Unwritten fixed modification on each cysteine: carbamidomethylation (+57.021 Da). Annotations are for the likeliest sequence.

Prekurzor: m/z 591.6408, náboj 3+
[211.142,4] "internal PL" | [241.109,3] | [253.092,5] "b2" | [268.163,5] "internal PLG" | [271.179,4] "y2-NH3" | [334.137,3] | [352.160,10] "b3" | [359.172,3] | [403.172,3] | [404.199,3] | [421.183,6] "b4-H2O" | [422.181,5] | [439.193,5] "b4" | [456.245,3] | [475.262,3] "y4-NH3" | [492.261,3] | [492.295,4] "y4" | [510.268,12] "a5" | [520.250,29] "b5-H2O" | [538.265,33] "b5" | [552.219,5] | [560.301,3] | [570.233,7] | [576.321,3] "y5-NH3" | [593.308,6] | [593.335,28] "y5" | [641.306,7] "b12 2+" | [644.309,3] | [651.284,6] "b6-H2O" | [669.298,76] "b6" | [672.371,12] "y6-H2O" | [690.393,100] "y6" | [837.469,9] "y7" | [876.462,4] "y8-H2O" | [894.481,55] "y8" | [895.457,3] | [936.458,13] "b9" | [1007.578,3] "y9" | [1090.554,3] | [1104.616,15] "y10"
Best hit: HDVSVMPLGFPTGFLR
ID confidence: almost certain
PTMs: none
Calculated mass: 1771.9080 Da
Precursor error: -4.2 ppm
Share of listed intensity explained: 89%
Backbone bonds with an ion: 11 of 15
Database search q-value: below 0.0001
Protein: Membrane-bound aldehyde dehydrogenase, large subunit (CCNA_02352, A0A0H3CA84)
Residues: 492-507
Organism: Caulobacter vibrioides
Order not shown by the fragments: H1-D2, G13-R16

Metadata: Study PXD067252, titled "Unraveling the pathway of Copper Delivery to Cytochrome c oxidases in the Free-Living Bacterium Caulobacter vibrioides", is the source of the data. Sampled organism(s): Caulobacter vibrioides NA1000. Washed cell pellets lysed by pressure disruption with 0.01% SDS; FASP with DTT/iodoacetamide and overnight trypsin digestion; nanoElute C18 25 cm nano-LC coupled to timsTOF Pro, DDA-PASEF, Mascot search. The sample: strain: NA1000; material: whole cells. Peptides were generated by digestion with trypsin. Instrument: timsTOF Pro.